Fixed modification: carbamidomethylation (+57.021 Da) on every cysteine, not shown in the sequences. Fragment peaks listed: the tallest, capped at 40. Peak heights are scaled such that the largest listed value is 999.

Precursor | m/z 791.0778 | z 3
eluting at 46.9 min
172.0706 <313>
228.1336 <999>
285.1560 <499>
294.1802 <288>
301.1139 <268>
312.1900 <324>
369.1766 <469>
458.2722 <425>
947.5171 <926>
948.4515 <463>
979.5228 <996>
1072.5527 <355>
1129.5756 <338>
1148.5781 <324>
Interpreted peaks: 458.2722 (y4) | 948.4515 (y8) | 1148.5781 (y10 +TV) | 979.5228 (y17²⁺) | 1072.5527 (y19²⁺ +GE) | 1129.5756 (y20²⁺ +N) | 228.1336 (b2 +IN) | 285.1560 (b3 +G) | 947.5171 (y17-CH4SO²⁺) | 172.0706 (internal NG) | 301.1139 (internal NGE)
Peptide: INGEPTLLQKETVDLM[Oxidation]DVSPR
Certainty: good
Modifications: oxidation on M16
Calculated monoisotopic mass: 2370.2101 Da
Precursor error: +0.6 ppm
Intensity explained: 85%
Backbone bonds with an ion: 7 of 20
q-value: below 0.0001
Protein: DNA-directed RNA polymerase subunit beta (rpoB, B8GZW7)
Taxon: Caulobacter vibrioides
Residues the ladder does not order: P5-E11, T12-V13, D14-D17, V18-R21

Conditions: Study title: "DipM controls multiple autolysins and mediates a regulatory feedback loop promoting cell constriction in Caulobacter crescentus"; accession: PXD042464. The sample was obtained from Caulobacter vibrioides. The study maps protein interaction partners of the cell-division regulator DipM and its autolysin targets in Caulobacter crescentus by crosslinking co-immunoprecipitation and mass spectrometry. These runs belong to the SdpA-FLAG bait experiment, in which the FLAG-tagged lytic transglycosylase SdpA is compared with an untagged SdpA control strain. Sample details: strain: NA1000 derivative; material: cells; extract: anti-FLAG co-immunoprecipitation after formaldehyde crosslinking. Peptides were generated by digestion with trypsin. The instrument was Q Exactive Plus, and the fragmentation method was HCD.